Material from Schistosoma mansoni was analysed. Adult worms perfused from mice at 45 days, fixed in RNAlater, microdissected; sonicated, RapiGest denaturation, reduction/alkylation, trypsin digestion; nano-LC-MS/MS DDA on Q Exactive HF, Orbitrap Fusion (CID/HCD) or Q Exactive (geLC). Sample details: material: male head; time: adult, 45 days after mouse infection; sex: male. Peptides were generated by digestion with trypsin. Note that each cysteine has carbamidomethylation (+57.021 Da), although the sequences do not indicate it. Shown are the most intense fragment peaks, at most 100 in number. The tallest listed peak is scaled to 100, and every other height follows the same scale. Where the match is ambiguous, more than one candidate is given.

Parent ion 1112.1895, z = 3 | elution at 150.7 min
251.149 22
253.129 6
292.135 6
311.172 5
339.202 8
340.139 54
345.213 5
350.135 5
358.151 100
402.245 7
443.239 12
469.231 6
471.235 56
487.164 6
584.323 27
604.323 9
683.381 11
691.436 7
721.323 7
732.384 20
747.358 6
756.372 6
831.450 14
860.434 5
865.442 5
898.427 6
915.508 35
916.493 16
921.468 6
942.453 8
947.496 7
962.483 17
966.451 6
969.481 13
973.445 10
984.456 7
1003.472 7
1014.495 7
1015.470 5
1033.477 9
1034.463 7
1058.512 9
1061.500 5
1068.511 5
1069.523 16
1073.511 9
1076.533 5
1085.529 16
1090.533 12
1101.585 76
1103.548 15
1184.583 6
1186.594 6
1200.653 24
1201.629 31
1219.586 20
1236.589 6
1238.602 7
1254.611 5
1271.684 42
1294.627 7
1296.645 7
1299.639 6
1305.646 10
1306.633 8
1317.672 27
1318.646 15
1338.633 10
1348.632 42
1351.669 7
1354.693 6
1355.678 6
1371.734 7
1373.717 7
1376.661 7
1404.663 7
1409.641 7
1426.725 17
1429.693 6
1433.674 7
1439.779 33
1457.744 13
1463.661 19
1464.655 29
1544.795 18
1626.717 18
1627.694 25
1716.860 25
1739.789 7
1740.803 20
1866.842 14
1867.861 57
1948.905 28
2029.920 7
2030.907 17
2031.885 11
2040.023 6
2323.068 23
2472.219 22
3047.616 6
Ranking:
- GYHLIVENSPGHYGALYDEEQMVQMAVQR, probability 0.99
Mods: none; Chemical formula: C146H220N40O46S2; Error: -2.4 ppm; Bonds covered: 17 of 28; Protein match: ANK_REP_REGION domain-containing protein (A0A3Q0KJ74); Organism: Schistosoma mansoni; Observed mass: 3333.547 Da; Order taken from the database: G1-H3, E7-H12, G14-A15, M25-A26, V27-R29
Fragment assignments:
y3	402.245
y5	604.323
y6	732.384
y7	831.450
y8	962.483
y9	1090.533
y10	1219.586
y11	1348.632
y12	1463.661
y13	1626.717
y14	1739.789
y16	1867.861
y17	2030.907
b3	358.151
b4	471.235
b5	584.323
b6	683.381
y9-NH3	1073.511
b3-H2O	340.139
a4	443.239
y12 M+1	1464.655
Likely also present: LGVSANSVHGYVIGEHGDSSVAVWSNVNVAGVR, 3+, precursor 1112.90. Ions: b11 1085.529, y11 1200.653, y12 1271.684, y17 1716.860, y24 2472.219